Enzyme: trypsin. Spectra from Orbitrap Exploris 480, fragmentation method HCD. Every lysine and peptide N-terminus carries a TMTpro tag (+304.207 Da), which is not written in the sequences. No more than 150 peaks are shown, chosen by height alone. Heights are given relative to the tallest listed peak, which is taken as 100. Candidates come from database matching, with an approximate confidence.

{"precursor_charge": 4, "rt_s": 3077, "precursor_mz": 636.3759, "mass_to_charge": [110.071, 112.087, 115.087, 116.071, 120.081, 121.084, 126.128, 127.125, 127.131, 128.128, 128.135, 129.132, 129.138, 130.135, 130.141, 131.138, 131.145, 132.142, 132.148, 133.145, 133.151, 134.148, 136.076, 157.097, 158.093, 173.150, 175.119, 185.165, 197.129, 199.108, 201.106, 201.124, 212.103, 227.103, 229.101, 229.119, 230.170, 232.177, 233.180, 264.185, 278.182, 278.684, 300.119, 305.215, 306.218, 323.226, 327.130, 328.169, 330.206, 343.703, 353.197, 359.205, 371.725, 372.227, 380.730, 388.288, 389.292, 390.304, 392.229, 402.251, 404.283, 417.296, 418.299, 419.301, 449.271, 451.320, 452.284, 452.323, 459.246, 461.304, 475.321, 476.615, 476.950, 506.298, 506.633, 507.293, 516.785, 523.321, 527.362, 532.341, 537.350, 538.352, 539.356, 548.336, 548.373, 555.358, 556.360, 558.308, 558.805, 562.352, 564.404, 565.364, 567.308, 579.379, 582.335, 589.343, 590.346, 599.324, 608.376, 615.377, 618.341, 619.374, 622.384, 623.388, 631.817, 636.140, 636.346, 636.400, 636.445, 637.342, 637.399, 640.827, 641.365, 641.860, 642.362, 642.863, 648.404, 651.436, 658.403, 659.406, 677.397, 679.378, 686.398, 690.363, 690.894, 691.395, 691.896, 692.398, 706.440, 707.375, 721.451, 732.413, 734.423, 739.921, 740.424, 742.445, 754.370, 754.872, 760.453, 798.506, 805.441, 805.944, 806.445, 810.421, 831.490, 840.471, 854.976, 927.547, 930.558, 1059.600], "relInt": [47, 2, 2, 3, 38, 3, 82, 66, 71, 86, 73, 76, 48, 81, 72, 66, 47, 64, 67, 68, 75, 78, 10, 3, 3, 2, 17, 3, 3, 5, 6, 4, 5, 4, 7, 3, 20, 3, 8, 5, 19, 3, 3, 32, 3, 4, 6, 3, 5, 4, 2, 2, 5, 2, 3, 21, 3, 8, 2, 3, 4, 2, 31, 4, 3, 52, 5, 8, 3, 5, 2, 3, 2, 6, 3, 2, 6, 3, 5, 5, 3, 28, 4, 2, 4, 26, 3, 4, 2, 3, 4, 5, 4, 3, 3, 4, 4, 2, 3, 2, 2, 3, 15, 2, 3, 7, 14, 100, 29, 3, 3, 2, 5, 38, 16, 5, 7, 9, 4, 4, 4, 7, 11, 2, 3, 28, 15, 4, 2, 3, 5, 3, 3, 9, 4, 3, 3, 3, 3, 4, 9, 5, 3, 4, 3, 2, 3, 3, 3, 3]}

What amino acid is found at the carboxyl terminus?
K, that is, lysine.

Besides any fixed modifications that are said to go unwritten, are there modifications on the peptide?
No.

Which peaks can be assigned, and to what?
[(451.320, "y1 +K"), (538.352, "y2 +S"), (651.436, "y3 +L"), (798.506, "y4 +F"), (927.547, "y5 +E"), (418.299, "b1 +I"), (555.358, "b2 +H"), (278.182, "b2²⁺"), (686.398, "b3 +M"), (343.703, "b3²⁺"), (392.229, "b4²⁺ +P"), (506.298, "b8³⁺"), (582.335, "b10³⁺ +VE"), (537.350, "b2-H2O"), (390.304, "a1"), (527.362, "a2"), (658.403, "a3"), (659.406, "internal PEK"), (760.453, "internal PEKT"), (831.490, "internal PEKTA"), (930.558, "internal PEKTAV"), (110.071, "H immonium"), (120.081, "F immonium"), (305.215, "cleaved tag"), (126.128, "reporter"), (127.125, "reporter"), (127.131, "reporter"), (128.128, "reporter"), (128.135, "reporter"), (129.132, "reporter"), (129.138, "reporter"), (130.135, "reporter"), (130.141, "reporter"), (131.138, "reporter"), (131.145, "reporter"), (132.142, "reporter"), (132.148, "reporter"), (133.145, "reporter"), (133.151, "reporter"), (134.148, "reporter"), (121.084, "F immonium M+1"), (278.684, "b2²⁺ M+1"), (306.218, "cleaved tag M+1"), (419.301, "b1 M+1"), (452.323, "y1 M+1"), (506.633, "b8³⁺ M+1"), (539.356, "y2 M+1"), (556.360, "b2 M+1")]

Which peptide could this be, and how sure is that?
IHMPEKTAVEFLSK (confidence 99%)

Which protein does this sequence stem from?
ATP-dependent RNA helicase DHX30 (DHX30, Q7L2E3), residues 825 to 838.

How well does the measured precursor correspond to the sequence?
The error is -2.6 ppm, given a calculated m/z of 636.3775.

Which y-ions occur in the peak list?
y1, y2, y3, y4 and y5.